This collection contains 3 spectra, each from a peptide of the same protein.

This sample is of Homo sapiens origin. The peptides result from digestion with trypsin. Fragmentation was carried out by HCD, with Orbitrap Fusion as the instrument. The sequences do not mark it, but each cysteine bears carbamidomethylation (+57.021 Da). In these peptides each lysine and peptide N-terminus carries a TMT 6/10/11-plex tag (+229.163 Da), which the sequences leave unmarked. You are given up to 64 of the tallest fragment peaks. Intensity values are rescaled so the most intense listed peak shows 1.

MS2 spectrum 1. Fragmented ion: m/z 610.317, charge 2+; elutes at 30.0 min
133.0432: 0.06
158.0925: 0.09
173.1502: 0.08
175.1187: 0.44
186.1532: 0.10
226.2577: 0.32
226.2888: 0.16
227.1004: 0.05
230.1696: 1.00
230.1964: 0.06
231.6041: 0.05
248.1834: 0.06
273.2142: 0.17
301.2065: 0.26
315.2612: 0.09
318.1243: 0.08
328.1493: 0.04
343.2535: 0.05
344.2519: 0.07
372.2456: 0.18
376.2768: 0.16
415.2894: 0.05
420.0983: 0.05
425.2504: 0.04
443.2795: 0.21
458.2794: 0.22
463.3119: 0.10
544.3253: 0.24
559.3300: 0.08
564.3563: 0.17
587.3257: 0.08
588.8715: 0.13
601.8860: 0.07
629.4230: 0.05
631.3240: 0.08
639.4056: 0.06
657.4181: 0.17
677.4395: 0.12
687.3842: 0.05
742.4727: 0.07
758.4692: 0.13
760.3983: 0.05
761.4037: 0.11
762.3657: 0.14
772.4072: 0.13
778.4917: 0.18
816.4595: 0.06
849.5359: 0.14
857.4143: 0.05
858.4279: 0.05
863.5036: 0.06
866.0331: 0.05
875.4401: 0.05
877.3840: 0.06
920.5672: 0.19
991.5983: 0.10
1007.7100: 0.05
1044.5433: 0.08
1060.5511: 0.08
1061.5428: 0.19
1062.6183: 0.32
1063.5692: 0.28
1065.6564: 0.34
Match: LDEQGLCR (0.95)
Ion assignments: C(cam) immonium (133.04), y1-NH3 (158.09), y1 (175.12), whole tag (230.17), a1 (315.26), y2-NH3 (318.12), b1 (343.25), b2 (458.28), a3 (559.33), b3 (587.33), y6 (762.37), b5 (772.41), y7 (877.38)

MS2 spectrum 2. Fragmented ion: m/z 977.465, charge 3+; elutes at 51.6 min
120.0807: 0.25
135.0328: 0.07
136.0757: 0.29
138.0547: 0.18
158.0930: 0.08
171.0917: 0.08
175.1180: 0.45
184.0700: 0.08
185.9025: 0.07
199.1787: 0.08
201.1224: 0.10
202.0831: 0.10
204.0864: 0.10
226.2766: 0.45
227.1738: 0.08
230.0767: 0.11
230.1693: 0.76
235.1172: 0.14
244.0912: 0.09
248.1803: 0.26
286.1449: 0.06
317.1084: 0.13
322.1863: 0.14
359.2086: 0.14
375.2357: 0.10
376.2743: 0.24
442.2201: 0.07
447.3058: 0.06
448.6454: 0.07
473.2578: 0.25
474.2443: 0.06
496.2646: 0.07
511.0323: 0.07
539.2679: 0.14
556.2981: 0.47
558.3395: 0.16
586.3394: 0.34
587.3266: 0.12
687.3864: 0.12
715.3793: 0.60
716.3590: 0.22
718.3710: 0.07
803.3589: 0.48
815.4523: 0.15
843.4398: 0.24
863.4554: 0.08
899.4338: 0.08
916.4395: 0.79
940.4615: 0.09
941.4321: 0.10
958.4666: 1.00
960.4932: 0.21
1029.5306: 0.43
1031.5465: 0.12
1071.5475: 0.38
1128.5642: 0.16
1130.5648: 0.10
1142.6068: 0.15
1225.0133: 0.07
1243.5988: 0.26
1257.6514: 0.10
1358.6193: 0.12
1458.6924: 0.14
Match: ENLEQDLGDDNSNDLLLSCPHFR (0.99)
Ion assignments: F immonium (120.08), y1-NH3 (158.09), y1 (175.12), internal NS-H2O (184.07), internal LL-CO (199.18), internal LS (201.12), internal NS (202.08), internal LL (227.17), internal DN (230.08), whole tag (230.17), internal PH (235.12), internal QD (244.09), internal DNS (317.11), y2 (322.19), b1 (359.21), y3-NH3 (442.22), b2 (473.26), y4-NH3 (539.27), y4 (556.30), a3 (558.34), b3 (586.34), a4 (687.39), b4 (715.38), y6 (803.36), b5 (843.44), y7 (916.44), b6-H2O (940.46), b6-NH3 (941.43), b6 (958.47), y8 (1029.53), b7 (1071.55), b8 (1128.56), y9 (1142.61), b9 (1243.60), y10 (1257.65), b10 (1358.62), y12 (1458.69)

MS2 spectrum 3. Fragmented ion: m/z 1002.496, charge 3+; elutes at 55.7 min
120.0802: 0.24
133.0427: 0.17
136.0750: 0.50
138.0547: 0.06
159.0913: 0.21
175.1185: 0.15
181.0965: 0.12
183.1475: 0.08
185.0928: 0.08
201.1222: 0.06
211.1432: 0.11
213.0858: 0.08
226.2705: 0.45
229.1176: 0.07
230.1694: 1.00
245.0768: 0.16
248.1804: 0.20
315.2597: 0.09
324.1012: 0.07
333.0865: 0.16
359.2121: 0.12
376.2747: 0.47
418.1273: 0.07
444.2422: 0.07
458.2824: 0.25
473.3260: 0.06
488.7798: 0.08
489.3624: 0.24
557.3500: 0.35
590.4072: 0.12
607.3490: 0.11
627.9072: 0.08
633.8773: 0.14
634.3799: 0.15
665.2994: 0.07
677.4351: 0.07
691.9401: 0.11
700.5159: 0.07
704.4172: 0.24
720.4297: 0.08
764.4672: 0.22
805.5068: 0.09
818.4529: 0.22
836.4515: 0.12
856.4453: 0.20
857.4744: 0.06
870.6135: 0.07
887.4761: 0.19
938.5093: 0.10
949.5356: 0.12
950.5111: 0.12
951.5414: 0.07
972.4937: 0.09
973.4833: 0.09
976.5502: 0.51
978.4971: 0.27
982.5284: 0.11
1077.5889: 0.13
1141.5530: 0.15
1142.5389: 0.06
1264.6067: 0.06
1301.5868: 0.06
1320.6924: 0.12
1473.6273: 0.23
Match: EVVFNCYCGDVIGWTPDSSTLK (0.99)
Ion assignments: F immonium (120.08), C(cam) immonium (133.04), Y immonium (136.08), W immonium (159.09), internal PD-CO (185.09), internal PD (213.09), whole tag (230.17), internal CY (324.10), internal CGD (333.09), b1 (359.21), y1 (376.27), b2 (458.28), y7^2 (488.78), y2 (489.36), b3 (557.35), y3 (590.41), y4 (677.44), b4 (704.42), y5 (764.47), b5 (818.45), y7 (976.55), b6 (978.50), y8 (1077.59), b7 (1141.55), y18-H2O^2 (1142.54), b8 (1301.59), y10 (1320.69), b10 (1473.63)

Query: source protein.
Signal-induced proliferation-associated 1-like protein 3 (SIPA1L3, O60292).